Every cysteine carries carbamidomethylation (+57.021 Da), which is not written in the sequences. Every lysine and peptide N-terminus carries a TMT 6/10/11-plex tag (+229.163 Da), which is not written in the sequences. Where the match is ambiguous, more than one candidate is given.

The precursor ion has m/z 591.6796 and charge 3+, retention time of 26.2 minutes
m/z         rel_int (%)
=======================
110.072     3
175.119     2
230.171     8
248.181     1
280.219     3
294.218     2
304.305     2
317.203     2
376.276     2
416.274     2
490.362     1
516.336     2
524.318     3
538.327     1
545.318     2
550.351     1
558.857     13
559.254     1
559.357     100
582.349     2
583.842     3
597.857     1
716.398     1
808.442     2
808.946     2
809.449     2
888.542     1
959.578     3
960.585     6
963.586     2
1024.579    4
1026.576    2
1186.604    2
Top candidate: KPFPEHLYQR, probability 90%
Error: +1.7 ppm
Explained intensity: 11%
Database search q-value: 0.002
Protein: Dihydropyrimidinase-related protein 1 (Crmp1, Q62950)
Residues: 472-481
Measured neutral mass: 1772.017 Da
Annotation:
110.07 imm(H)
175.12 y(1)
230.17 cleaved tag
294.22 b(1) 2+
416.27 b(3) 2+
597.86 b(6) 2+
1186.60 y(9)

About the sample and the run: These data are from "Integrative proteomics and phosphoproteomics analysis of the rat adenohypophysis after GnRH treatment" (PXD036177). Species sampled: Rattus norvegicus. Digestion enzyme: trypsin. The peptide ions were fragmented by HCD; the mass spectrometer was Q Exactive HF.